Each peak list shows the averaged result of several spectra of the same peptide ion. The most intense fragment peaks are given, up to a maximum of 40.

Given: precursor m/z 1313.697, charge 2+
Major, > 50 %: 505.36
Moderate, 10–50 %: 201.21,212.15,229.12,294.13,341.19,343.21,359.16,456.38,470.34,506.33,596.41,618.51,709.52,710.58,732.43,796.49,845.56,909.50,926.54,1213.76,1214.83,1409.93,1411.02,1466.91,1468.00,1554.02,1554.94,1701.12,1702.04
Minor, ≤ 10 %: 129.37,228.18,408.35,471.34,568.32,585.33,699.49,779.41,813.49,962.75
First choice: DLNIENNLFSGPVPASLLNIPNFK
Probability: 0.99
Also possible: n/a
Modifications: none
Formula: C120H188N30O36
Theoretical neutral mass: 2625.3803 Da
Share of listed intensity explained: 79%
Backbone bonds with an ion: 17 of 23
Stretches of unproven order: D1-L2, P12-V13, P14-L17, F23-K24
Annotated peaks: y_4 505.36, y_11 1213.76, y_11 13C 1214.83, y_4 13C 506.33, b_3 343.21, b_8 926.54, y_5 618.51, b_8-17 909.50, y_15 1554.02, y_14 1466.91, b_2-17 212.15, b_2 229.12, y_15 13C 1554.94, y_6 732.43, y_14 13C 1468.00, y_2 294.13, b_7-17 796.49, b_4 456.38, y_16 13C 1702.04, y_13 13C 1411.02, y_7 845.56, a_2 201.21, y_16 1701.12, y_13 1409.93, b_5-17 568.32, y_3 408.35, b_6 699.49, b_7 813.49, b_5 585.33

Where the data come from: Taxonomy: Zea mays. Fragmentation method: HCD. Fragment masses are of low resolution, good to about 0.5 m/z.